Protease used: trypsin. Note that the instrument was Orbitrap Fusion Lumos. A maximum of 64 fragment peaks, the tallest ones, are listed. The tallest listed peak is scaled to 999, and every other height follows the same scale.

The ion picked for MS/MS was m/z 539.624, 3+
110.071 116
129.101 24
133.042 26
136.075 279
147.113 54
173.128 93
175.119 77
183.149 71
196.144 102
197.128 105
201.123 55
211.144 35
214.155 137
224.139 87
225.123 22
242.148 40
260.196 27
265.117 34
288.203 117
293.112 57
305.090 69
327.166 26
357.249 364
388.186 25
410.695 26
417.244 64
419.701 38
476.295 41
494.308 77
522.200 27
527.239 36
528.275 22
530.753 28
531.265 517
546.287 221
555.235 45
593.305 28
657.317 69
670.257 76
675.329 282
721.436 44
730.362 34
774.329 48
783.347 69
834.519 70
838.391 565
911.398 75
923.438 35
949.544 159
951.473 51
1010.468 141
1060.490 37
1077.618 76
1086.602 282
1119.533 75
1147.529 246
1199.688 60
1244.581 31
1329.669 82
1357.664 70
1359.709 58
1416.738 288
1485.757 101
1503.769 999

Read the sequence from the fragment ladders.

For precursor m/z 539.624 and charge 3+: neutral mass 1615.850 Da.

y ions in order from the C-terminus, measured from water plus a proton (19.018):
y1 147.113: +128.095 = K
y2 260.196: +113.083 = L/I
y3 357.249: +97.053 = P
y4 494.308: +137.059 = H
y6 721.436: +227.128 = a gap that could be A + R, or L/I + N, or Q + V
y7 834.519: +113.083 = L/I
y8 949.544: +115.025 = D
y9 1086.602: +137.058 = H
y10 1199.688: +113.086 = L/I
y11 1359.709: +160.021 = C(+57.02)
y12 1416.738: +57.029 = G
y13 1503.769: +87.031 = S
Final y -> MH+: 113.09 = L/I

The b series is read from the N-terminus and starts from a proton (1.007):
b2 201.123: +200.116 = a gap that could be L/I + S, or T + V
b? 783.347: +582.224 = an unresolved gap
b? 1357.664: +574.317 = an unresolved gap
The last b ion falls 241.18 short of MH+ minus water, which corresponds to a gap that could be K + L/I

Putting the steps together: LSGC(+57.02)LHDL<227.128>HPLK. This is not a full sequence. I and L are not distinguished.

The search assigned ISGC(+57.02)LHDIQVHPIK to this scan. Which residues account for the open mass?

227.128: QV, 227.127 by calculation
Peptide mass: 1615.850 Da (calculated).

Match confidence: confident, 99%
Assignments:
imm H 110.071
y1-H2O+ 129.101
imm C(cam) 133.042
y1+ 147.113
a2+ 173.128
internal PI-CO 183.149
b2+ 201.123
internal PI 211.144
internal IQ-CO 214.155
internal IQ 242.148
y2+ 260.196
internal SGC(+57.02) 305.090
y3+ 357.249
y4-H2O+ 476.295
y4+ 494.308
y6+ 721.436
b7+ 783.347
y7+ 834.519
y8+ 949.544
y9+ 1086.602
y10+ 1199.688
a12+ 1329.669
b12+ 1357.664
y11+ 1359.709
y12+ 1416.738
y13-H2O+ 1485.757
y13+ 1503.769